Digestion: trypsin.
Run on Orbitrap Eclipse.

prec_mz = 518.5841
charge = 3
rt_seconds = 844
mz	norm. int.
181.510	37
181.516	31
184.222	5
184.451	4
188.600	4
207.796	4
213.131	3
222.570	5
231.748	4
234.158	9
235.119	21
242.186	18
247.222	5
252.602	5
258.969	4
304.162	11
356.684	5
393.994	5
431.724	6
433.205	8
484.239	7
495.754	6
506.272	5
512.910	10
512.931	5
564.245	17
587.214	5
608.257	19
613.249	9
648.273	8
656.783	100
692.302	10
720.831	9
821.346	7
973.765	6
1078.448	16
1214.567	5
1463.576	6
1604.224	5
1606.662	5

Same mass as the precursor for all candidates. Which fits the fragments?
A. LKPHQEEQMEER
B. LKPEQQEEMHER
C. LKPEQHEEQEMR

Selected: A, LKPHQEEQMEER.

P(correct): 99%
Marked peaks:
m/z 304.162: y2
m/z 433.205: y3
m/z 564.245: y4
m/z 692.302: y5
m/z 821.346: y6
m/z 1078.448: y8
m/z 608.257: y9 2+
m/z 656.783: y10 2+
m/z 720.831: y11 2+
m/z 242.186: b2
m/z 431.724: b7 2+
m/z 495.754: b8 2+
m/z 648.273: y10-NH3 2+
m/z 512.910: precursor-NH3 3+
m/z 235.119: PH internal